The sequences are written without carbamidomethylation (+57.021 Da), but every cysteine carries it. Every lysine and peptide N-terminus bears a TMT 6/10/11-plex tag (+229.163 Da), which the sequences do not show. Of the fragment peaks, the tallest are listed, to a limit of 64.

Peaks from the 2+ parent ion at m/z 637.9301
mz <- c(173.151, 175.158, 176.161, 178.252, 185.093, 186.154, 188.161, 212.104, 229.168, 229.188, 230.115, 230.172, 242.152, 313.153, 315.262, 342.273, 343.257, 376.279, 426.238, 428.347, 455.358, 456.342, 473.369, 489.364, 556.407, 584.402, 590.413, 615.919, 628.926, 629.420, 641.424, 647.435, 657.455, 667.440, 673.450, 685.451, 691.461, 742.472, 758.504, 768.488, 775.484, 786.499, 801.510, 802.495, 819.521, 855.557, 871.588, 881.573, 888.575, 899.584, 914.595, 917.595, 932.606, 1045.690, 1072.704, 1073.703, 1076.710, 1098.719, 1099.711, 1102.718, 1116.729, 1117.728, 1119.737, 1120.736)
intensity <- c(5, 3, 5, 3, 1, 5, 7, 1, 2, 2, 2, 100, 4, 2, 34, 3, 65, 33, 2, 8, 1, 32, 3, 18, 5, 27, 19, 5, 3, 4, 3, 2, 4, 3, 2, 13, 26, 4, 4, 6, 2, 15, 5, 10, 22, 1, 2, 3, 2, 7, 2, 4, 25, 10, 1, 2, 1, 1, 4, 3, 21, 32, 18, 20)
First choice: LIQTTLK
How sure: 0.99
Chemical formula: C53[13C]8H109N11[15N]2O15; Calculated monoisotopic mass: 1273.8375 Da; Explained intensity: 74%; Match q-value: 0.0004; From protein: 3-oxoacyl-[acyl-carrier-protein] reductase (Dhaf_3817, B8FRS3); Protein positions: 73-79; Species: Desulfitobacterium hafniense; Order not fixed by the main ion series: none
Fragment matches: 376.279: y_1 | 489.364: y_2 | 590.413: y_3 | 691.461: y_4 | 819.521: y_5 | 932.606: y_6 | 343.257: b_1 | 456.342: b_2 | 584.402: b_3 | 685.451: b_4 | 786.499: b_5 | 899.584: b_6 | 673.450: y_4-H2O | 801.510: y_5-H2O | 802.495: y_5-NH3 | 914.595: y_6-H2O | 667.440: b_4-H2O | 768.488: b_5-H2O | 881.573: b_6-H2O | 315.262: a_1 | 428.347: a_2 | 556.407: a_3 | 657.455: a_4 | 758.504: a_5 | 871.588: a_6 | 628.926: parent-H2O^2+ | 629.420: parent-NH3^2+ | 212.104: internal QT-H2O | 230.115: internal QT | 242.152: internal IQ | 230.172: intact tag

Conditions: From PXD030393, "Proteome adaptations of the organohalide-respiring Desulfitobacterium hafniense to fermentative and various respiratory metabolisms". The material is from Desulfitobacterium hafniense DCB-2. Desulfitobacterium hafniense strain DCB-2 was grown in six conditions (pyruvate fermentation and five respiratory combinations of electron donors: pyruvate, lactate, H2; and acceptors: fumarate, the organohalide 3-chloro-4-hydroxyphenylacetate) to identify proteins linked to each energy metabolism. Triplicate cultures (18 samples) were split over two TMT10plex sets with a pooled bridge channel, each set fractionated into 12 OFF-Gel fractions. Sample conditions: strain: DCB-2; material: cells; extract: OFF-Gel peptide fraction; fraction: 12. The enzyme used for digestion was trypsin. Instrument = Orbitrap Fusion Lumos; fragmentation = HCD.